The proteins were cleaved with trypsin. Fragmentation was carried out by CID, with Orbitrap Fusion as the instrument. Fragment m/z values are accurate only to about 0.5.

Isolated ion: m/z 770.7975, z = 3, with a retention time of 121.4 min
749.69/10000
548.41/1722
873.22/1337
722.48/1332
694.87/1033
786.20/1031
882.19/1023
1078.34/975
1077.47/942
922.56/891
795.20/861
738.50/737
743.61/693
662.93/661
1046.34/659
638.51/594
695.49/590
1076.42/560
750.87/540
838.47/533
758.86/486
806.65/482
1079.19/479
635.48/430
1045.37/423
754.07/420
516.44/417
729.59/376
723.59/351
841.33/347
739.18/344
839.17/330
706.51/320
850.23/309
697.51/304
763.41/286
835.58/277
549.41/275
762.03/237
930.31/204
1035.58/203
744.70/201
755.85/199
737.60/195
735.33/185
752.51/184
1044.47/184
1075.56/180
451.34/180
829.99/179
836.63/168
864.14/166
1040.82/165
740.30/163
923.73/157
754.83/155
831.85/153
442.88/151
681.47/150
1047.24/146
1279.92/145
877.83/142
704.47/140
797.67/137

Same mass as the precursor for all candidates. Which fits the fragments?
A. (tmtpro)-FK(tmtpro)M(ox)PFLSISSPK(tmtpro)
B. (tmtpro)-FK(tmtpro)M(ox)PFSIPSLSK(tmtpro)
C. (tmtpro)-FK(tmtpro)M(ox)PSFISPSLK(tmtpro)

Answer: A ((tmtpro)-FK(tmtpro)M(ox)PFLSISSPK(tmtpro)). b and y ions matched: 17 for A, 11 for B and 10 for C.

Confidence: secure, 99%
Identified fragments: 548.41 -> y2, 873.22 -> b10-H2O^2, 722.48 -> y4, 694.87 -> b6^2, 786.20 -> b8-H2O^2, 882.19 -> b10^2, 922.56 -> y6, 795.20 -> b8^2, 738.50 -> b7^2, 638.51 -> b5^2, 838.47 -> b9^2, 635.48 -> y3, 516.44 -> b3^2, 723.59 -> y4 M+1, 835.58 -> y5, 549.41 -> y2 M+1, 930.31 -> y11^2, 1035.58 -> y7, 836.63 -> y5 M+1, 923.73 -> y6 M+1